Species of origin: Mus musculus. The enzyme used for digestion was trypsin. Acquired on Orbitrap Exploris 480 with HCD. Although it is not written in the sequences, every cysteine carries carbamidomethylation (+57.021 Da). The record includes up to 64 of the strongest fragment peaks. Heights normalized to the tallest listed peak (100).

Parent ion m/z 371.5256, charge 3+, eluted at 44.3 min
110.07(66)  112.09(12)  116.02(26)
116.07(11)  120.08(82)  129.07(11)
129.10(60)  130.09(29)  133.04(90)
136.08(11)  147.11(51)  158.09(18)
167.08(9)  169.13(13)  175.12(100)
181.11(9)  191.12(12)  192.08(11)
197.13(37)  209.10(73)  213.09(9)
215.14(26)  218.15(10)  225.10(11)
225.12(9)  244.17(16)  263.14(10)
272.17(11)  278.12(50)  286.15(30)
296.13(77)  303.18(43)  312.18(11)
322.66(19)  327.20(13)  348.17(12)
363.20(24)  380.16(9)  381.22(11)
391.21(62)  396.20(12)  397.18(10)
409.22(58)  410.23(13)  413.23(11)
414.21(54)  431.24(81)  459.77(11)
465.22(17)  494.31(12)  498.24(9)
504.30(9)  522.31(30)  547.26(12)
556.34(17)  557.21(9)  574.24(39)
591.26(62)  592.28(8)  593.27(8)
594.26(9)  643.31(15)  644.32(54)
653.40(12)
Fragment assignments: 175.12 y1 +R | 303.18 y2 +Q | 431.24 y3 +Q | 591.26 y4 +C | 209.10 b2 +AH | 296.13 b3 +S | 409.22 b4 +L | 522.31 b5 +L | 158.09 y1-17 | 286.15 y2-17 | 413.23 y3-18 | 414.21 y3-17 | 574.24 y4-17 | 278.12 b3-18 | 391.21 b4-18 | 397.18 b7-17^2 | 181.11 a2 | 381.22 a4 | 494.31 a5 | 225.10 int HS | 110.07 imm H | 112.09 imm R-17 | 133.04 imm C(cam)
Plausible peptides:
1. AHSLLCQQR (firm)
PTMs: only the fixed ones; Calculated mass: 1111.5557 Da; Share of listed intensity explained: 57%; Organism: Mus musculus; Measured neutral mass: 1111.555 Da; Order taken from the database: A1-H2